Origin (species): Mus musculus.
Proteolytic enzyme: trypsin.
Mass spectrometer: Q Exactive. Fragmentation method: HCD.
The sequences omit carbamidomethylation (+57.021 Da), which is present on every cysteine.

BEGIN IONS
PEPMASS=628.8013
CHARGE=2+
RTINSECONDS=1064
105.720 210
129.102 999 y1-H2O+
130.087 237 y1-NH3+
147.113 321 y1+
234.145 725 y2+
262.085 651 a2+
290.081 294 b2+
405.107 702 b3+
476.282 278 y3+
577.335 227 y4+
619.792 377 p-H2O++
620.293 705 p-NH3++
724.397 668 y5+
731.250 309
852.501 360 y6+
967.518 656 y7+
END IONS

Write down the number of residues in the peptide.
9 residues long.

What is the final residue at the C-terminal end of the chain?
Residue: lysine (K).

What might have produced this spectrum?
1) CEDKFTK(+114.04)SK, 99%